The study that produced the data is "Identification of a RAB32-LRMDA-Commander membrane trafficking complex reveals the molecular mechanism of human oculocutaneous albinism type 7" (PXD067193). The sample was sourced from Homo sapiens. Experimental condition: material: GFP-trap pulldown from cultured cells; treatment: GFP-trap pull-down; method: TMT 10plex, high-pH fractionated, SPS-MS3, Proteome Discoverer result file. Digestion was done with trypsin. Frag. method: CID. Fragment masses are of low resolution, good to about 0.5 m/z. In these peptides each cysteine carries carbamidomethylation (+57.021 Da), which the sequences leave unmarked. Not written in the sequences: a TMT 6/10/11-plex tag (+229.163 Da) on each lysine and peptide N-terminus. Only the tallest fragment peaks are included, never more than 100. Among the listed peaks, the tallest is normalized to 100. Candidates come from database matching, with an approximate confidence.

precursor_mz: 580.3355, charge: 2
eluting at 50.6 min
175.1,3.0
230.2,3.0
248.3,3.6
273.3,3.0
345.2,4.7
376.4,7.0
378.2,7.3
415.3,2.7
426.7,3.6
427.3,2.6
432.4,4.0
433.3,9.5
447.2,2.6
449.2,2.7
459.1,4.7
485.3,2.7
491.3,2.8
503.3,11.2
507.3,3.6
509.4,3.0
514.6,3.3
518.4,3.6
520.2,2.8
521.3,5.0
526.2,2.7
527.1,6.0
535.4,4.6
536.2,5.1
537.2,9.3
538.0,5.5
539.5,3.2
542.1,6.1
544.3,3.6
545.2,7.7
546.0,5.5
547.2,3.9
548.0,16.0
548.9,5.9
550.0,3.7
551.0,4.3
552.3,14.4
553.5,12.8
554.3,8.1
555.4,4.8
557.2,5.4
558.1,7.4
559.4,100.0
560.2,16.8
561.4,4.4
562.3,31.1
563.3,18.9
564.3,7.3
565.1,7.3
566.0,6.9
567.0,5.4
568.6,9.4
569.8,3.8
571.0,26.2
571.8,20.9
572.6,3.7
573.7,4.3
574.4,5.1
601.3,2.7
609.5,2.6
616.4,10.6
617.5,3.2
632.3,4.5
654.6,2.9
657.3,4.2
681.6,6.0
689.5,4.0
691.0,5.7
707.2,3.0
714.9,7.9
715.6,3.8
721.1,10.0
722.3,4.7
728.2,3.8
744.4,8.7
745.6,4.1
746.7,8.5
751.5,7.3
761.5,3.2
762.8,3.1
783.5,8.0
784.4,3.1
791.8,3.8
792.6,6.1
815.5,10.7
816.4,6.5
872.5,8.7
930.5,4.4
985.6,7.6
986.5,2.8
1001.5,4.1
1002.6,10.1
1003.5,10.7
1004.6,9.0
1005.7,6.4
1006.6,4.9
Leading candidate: DSALQQLR
Chance of being right: 90%
Backbone bonds with an ion: 6 of 7
Protein: Centrosomal protein of 85 kDa (CEP85, Q6P2H3)
Stretches of unproven order: S2-A3
Labelled peaks: y1 = 175.1; b1 = 345.2; b3-H2O = 485.3; b3 = 503.3; y4 = 544.3; b4 = 616.4; b4 iso1 = 617.5; b5 = 744.4; y7 = 815.5; y7 iso1 = 816.4; b6 = 872.5; b7 = 985.6; b7 iso1 = 986.5